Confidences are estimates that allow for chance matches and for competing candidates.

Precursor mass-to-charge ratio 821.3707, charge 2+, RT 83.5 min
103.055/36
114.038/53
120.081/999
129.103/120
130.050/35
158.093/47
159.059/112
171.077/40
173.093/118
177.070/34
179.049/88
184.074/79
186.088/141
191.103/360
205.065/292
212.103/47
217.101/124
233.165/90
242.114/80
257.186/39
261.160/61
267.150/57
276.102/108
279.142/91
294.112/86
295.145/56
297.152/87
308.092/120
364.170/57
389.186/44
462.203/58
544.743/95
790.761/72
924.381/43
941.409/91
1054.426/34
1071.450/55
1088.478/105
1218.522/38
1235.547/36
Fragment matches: Imm-F = 120.081, a2 = 158.093, y2-18 = 173.093, int. CT-28 = 177.070, b2 = 186.088, y2 = 191.103, int. CT = 205.065, int. PN = 212.103, int. IC = 217.101, int. FI-28 = 233.165, int. FI = 261.160, int. FF-28 = 267.150, y3-18 = 276.102, y3 = 294.112, int. FF = 295.145, int. FIC = 364.170, y4-18 = 389.186, b10-17 = 924.381, b10 = 941.409, b11-17 = 1071.450, b11 = 1088.478, b12-17 = 1218.522, b12 = 1235.547
Best hit: NAGPNTNGSQFFICTA
Confidence: fairly confident
PTMs: none
Elemental formula: C70H104N20O24S
Calculated mass: 1640.7253 Da
Bonds covered: 6 of 15
Source protein: Peptidyl-prolyl cis-trans isomerase A (Ppia, P17742)
Location: 102-117
Precursor neutral mass: 1640.727 Da

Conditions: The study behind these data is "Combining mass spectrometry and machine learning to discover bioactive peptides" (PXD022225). The sample under study is from Mus musculus. These peptides were analyzed without prior protease digestion. The method of fragmentation was HCD.